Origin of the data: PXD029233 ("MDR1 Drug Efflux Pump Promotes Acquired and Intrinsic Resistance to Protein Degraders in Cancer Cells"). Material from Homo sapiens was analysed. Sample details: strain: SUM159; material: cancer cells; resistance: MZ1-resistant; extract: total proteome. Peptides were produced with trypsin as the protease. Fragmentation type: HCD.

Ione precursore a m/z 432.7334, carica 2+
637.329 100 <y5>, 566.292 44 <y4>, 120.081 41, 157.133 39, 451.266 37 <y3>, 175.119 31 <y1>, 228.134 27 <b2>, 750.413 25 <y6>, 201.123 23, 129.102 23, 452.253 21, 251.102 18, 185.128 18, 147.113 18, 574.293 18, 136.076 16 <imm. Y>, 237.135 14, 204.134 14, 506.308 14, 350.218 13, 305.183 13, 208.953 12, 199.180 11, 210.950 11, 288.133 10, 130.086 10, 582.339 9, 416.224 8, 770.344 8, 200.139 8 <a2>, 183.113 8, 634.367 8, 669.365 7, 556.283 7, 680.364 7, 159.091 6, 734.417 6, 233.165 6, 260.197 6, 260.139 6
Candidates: {"[Carbamyl]-AIADYLR": "75%", "[Carbamyl]-ALADYIR": "15%"}
Mass alone cannot separate the I and L versions.
Neutral mass: 863.452 Da